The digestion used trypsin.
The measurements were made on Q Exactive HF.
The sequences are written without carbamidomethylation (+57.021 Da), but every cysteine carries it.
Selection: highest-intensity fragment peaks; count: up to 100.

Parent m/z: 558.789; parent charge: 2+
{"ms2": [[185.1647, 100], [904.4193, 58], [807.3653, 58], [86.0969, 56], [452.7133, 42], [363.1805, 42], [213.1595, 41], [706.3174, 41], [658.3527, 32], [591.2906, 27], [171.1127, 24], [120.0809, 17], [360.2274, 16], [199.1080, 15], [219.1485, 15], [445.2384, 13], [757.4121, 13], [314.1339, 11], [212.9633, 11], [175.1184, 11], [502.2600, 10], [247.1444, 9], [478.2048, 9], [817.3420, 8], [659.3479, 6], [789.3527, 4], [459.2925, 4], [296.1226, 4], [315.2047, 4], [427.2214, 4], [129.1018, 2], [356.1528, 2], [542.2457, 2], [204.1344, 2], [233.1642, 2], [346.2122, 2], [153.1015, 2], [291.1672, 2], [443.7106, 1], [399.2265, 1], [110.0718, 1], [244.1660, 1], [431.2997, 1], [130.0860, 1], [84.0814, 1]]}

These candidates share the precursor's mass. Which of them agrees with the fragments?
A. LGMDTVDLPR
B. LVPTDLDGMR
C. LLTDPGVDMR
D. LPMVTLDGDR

Answer: B

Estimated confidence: 99%
Peaks accounted for:
immonium L/I: 86.0969
internal-PT-CO: 171.1127
y1: 175.1184
a2: 185.1647
internal-PT: 199.1080
b2: 213.1595
internal-PTD-H2O: 296.1226
internal-PTD: 314.1339
y3: 363.1805
internal-PTDL: 427.2214
y8-H2O^2: 443.7106
y8^2: 452.7133
y4: 478.2048
internal-PTDLD: 542.2457
y5: 591.2906
y6: 706.3174
y7-H2O: 789.3527
y7: 807.3653
y8: 904.4193
Probable co-eluting peptide: VIFVVGGPGSGK (2+), giving y2 204.1344, y3 291.1672, b3 360.2274, y5 445.2384, b4 459.2925, y6 502.2600, y8 658.3527